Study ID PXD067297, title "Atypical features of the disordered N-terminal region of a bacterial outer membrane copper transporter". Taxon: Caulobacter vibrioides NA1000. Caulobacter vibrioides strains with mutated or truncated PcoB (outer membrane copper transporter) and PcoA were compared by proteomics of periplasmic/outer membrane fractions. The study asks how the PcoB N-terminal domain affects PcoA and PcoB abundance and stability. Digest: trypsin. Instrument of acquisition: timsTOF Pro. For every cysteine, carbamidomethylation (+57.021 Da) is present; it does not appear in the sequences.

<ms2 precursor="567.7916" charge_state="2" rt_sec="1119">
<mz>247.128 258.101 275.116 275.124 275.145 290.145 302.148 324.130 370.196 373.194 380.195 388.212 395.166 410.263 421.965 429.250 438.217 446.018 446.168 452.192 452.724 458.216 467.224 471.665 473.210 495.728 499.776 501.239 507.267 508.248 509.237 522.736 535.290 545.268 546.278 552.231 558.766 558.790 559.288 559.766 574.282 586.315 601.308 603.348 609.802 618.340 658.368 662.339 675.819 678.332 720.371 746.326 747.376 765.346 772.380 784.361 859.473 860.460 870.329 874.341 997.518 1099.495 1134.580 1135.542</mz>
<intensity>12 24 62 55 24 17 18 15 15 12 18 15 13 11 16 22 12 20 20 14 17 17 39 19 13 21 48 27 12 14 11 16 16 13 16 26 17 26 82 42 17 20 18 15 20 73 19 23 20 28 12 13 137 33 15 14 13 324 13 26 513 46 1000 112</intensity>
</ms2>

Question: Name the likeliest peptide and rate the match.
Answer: {"HHIETVWGR": 0.95}

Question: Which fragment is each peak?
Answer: {"prec": 1134.580, "y8": 997.518, "y7": 860.460, "y6": 747.376, "y5": 618.340, "b2": 275.124, "prec-H2O²⁺": 558.790, "HIE internal": 380.195, "y5-NH3": 601.308, "b3-H2O": 370.196, "b3": 388.212, "a2": 247.128}

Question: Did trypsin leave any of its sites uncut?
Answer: No, none.

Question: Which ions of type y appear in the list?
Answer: y5, y6, y7 and y8.

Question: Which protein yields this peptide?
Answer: Cell cycle transcriptional regulator CtrA (ctrA, B8H358), residues 209 to 217.

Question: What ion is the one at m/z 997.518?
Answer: m/z 997.518 represents y8, namely the last 8 residues (HIETVWGR), charge 1+.